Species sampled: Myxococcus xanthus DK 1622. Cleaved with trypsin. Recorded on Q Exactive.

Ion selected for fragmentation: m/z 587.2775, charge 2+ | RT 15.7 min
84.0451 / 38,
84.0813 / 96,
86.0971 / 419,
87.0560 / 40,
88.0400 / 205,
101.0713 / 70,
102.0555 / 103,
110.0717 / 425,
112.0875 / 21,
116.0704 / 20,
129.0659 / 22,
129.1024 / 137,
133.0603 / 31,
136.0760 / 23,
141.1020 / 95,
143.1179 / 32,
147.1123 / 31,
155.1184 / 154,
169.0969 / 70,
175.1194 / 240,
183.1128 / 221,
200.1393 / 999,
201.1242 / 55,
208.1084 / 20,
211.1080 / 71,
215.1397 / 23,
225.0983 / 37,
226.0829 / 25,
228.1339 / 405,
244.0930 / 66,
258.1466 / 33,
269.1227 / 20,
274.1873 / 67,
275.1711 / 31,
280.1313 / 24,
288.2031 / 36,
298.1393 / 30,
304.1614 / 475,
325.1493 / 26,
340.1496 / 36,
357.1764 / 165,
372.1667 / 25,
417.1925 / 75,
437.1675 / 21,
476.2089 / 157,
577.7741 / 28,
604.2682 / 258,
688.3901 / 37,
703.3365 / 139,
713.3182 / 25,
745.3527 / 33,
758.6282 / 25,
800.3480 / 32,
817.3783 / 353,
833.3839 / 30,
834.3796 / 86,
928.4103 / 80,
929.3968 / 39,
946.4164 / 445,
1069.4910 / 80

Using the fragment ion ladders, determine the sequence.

The neutral mass calculated from the precursor m/z 587.2775 and charge 2+ is 1172.540 Da.

Beginning at water plus a proton (19.018), read the y ions from the C-terminus:
y1 175.1194: +156.1016 = R
y2 304.1614: +129.0420 = E
y4 476.2089: +172.0475 = tentatively D + G, order unknown
y5 604.2682: +128.0593 = Q
y6 703.3365: +99.0683 = V
y7 817.3783: +114.0418 = N
y8 946.4164: +129.0381 = E
What remains between the final y ion and the whole peptide (MH+)? 227.13 = tentatively A + R, or L/I + N, or Q + V, order unknown

Reading from the N-terminal end, the b series starts at a proton (1.007):
b2 228.1339: +227.1266 = tentatively A + R, or L/I + N, or Q + V, order unknown
b3 357.1764: +129.0425 = E

What the steps support is [gap 227.1266]ENVQ[gap 172.0475]ER; they leave the rest open.

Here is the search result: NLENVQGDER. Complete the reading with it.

The gap of 227.1266 is NL, calculated 227.127.
The gap of 172.0475 is GD, calculated 172.048.
Peptide mass: 1172.542 Da (calculated).

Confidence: high
Peak labels: {"175.12": "y1", "304.16": "y2", "476.21": "y4", "604.27": "y5", "703.34": "y6", "817.38": "y7", "946.42": "y8", "228.13": "b2", "357.18": "b3", "800.35": "y7-NH3", "928.41": "y8-H2O", "929.40": "y8-NH3", "211.11": "b2-NH3", "340.15": "b3-NH3", "87.06": "a1", "200.14": "a2", "226.08": "int EN-H2O", "244.09": "int EN", "84.05": "imm. E-H2O", "86.10": "imm. L/I", "88.04": "imm. D", "101.07": "imm. Q", "102.06": "imm. E", "112.09": "imm. R-NH3"}